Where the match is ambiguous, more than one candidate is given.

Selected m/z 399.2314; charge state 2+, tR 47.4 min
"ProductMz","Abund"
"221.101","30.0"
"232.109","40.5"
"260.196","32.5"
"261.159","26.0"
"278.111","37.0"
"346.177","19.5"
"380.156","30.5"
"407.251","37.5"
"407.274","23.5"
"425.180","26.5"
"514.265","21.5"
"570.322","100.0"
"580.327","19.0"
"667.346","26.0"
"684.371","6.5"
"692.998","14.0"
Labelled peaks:
mz,ion
260.196,y2 +LK
684.371,y6
261.159,b2 +IF
667.346,y6-NH3
Rank 1: IFGYGLK
Estimated confidence: 90%
Molecular formula: C40H60N8O9; Calculated monoisotopic mass: 796.4483 Da; Cleavages seen: 3 of 6; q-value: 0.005; Protein: DUF4260 family protein (SAMN05444388_101572, A0A1M5GUK5)

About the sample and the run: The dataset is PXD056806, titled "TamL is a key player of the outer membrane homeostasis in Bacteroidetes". Species of origin: Flavobacterium johnsoniae. Digestion was done with trypsin. Mass spectrometer: timsTOF Pro.